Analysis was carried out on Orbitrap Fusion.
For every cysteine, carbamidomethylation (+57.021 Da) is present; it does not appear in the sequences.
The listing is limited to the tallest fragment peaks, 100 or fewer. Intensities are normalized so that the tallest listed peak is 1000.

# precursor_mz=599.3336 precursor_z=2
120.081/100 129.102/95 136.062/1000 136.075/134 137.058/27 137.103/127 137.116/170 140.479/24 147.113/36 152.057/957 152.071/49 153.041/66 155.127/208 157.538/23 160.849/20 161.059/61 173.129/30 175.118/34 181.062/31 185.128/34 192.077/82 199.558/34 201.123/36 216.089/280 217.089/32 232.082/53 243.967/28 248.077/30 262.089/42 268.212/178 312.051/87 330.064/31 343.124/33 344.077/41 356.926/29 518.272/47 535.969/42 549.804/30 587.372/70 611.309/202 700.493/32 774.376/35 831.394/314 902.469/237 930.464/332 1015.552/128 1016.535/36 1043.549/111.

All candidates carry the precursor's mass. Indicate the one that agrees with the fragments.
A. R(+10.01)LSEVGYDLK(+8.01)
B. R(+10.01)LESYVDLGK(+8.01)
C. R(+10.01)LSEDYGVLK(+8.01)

Choice C (R(+10.01)LSEDYGVLK(+8.01)). Match counts for b and y ions: 4 for A, 2 for B and 8 for C.

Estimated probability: 99%
Fragment matches: 930.46 is b8, 831.39 is b7, 902.47 is a8, 155.13 is y1, 611.31 is b5, 268.21 is y2, 137.12 is y1-H2O, 136.08 is imm Y, 1015.55 is a9, 1043.55 is b9, 587.37 is y5, 774.38 is b6